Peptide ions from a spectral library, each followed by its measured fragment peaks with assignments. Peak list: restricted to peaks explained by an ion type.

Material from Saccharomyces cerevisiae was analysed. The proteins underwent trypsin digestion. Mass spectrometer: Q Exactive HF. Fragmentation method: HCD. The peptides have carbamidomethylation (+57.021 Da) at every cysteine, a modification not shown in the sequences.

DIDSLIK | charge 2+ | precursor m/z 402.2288
129.103,0.08 "y1-H2O"
130.086,0.07 "y1-NH3"
147.113,0.13 "y1"
201.123,1.00 "a2"
203.066,0.03 "DS internal"
229.118,0.06 "b2"
242.187,0.02 "y2-H2O"
260.197,0.14 "y2"
316.151,0.18 "a3"
373.281,0.03 "y3"
429.236,0.03 "IDSL internal"
460.313,0.09 "y4"
557.330,0.03 "y5-H2O"
558.319,0.02 "y5-NH3"
575.340,0.49 "y5"
Reliability: confident

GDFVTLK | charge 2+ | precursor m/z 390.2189
120.081,1.00 "Imm-F"
129.103,0.40 "y1-H2O"
130.087,0.21 "y1-NH3"
145.061,0.12 "a2"
147.113,0.40 "y1"
173.056,0.10 "b2"
173.129,0.06 "VT-CO internal"
187.144,0.11 "TL-CO internal"
197.129,0.11 "TL-H2O internal"
201.124,0.09 "VT internal"
215.139,0.09 "TL internal"
219.150,0.10 "FV-CO internal"
247.145,0.07 "FV internal"
260.197,0.22 "y2"
330.183,0.05 "FVT-H2O internal"
343.235,0.09 "y3-H2O"
348.193,0.08 "FVT internal"
361.245,0.29 "y3"
442.304,0.05 "y4-H2O"
460.314,0.23 "y4"
607.382,0.23 "y5"
Reliability: confident

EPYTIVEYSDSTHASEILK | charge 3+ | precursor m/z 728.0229
110.072,0.15 "Imm-H"
129.102,0.19 "y1-H2O"
130.087,0.17 "y1-NH3"
136.076,1.00 "Imm-Y"
147.113,0.33 "y1"
185.165,0.13 "IV-CO internal"
187.144,0.19 "y3++"
199.108,0.10 "a2"
201.124,0.16 "VE-CO internal"
209.092,0.23 "b2-H2O"
213.160,0.09 "IV internal"
215.139,0.15 "TI internal"
229.118,0.27 "VE internal"
237.123,0.37 "YT-CO internal"
247.108,0.39 "YT-H2O internal"
260.197,0.21 "y2"
265.119,0.33 "YT internal"
373.281,0.08 "y3"
473.204,0.35 "b4-H2O"
589.358,0.13 "y5"
594.302,0.19 "y11++"
660.395,0.18 "y6"
675.831,0.35 "y12++"
731.347,0.20 "y13-H2O++"
740.353,0.25 "y13++"
789.886,0.31 "y14++"
797.453,0.19 "y7"
898.503,0.10 "y8"
985.533,0.15 "y9"
1100.561,0.15 "y10"
1187.593,0.33 "y11"
1350.656,0.23 "y12"
1479.701,0.13 "y13"
Reliability: confident

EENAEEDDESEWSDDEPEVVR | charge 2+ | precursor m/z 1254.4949
175.119,0.22 "y1"
241.082,0.11 "b2-H2O"
259.093,0.14 "b2"
274.187,0.18 "y2"
315.130,0.09 "ENA internal"
355.124,0.38 "b3-H2O"
373.132,0.15 "b3"
373.254,0.14 "y3"
426.161,0.28 "b4-H2O"
444.171,0.18 "b4"
555.206,0.17 "b5-H2O"
573.212,0.10 "b5"
599.352,1.00 "y5"
728.396,0.43 "y6"
843.422,0.27 "y7"
958.451,0.34 "y8"
1045.479,0.91 "y9"
1231.560,0.89 "y10"
1342.591,0.09 "y11-H2O"
1360.604,0.38 "y11"
1447.634,0.56 "y12"
1558.666,0.09 "y13-H2O"
1576.677,0.16 "y13"
1691.705,0.22 "y14"
1806.733,0.27 "y15"
1935.773,0.22 "y16"
Reliability: confident

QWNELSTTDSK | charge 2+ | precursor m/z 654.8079
129.103,0.28 "y1-H2O"
130.086,0.12 "y1-NH3"
147.113,0.20 "y1"
159.092,0.13 "Imm-W"
216.135,0.11 "y2-H2O"
226.082,0.18 "NE-H2O internal"
234.145,0.81 "y2"
244.093,0.39 "NE internal"
287.150,0.42 "a2"
297.134,0.30 "b2-H2O"
298.116,0.29 "b2-NH3"
349.172,0.26 "y3"
357.177,0.11 "NEL internal"
411.177,0.13 "b3-H2O"
412.160,0.37 "b3-NH3"
450.220,0.27 "y4"
540.221,0.23 "b4-H2O"
541.204,0.28 "b4-NH3"
551.268,0.35 "y5"
620.288,0.14 "y6-H2O"
638.300,1.00 "y6"
645.802,0.58 "p-H2O++"
751.384,0.65 "y7"
862.419,0.14 "y8-H2O"
880.423,0.30 "y8"
977.447,0.10 "y9-NH3"
994.468,0.60 "y9"
1057.461,0.29 "b9-H2O"
Reliability: confident